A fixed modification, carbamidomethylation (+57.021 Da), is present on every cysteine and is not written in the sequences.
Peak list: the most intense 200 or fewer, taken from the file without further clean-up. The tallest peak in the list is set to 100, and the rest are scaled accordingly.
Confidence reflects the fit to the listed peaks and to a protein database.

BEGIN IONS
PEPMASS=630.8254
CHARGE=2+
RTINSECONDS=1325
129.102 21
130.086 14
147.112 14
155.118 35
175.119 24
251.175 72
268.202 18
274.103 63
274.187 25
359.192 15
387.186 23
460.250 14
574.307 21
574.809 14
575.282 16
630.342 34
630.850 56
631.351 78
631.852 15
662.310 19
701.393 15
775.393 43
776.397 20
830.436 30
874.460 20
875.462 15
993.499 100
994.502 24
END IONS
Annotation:
175.119 → y1
274.187 → y2
460.250 → y4
575.282 → y5
662.310 → y6
775.393 → y7
874.460 → y8
274.103 → b3
387.186 → b4
359.192 → a4
776.397 → y7 isotope
875.462 → y8 isotope
Likeliest peptide: SADIVLSDAN[Deamidated]VR (prob. 0.98)
Modifications: deamidation on N10
Chemical formula: C52H89N15O21
Precursor error: +0.4 ppm
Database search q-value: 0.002
Neutral mass: 1259.636 Da
Residues the ladder does not order: S1-D3, A9-N10

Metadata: Metaproteomic analysis of biological traces recovered from historical garments to identify proteins from humans, microbes and other organisms. Thirteen textile samples were analysed. The sample: material: biological traces on historical clothing; extract: SDS-PAGE single band, trypsin digest. Enzyme: trypsin. Source instrument: Orbitrap Astral.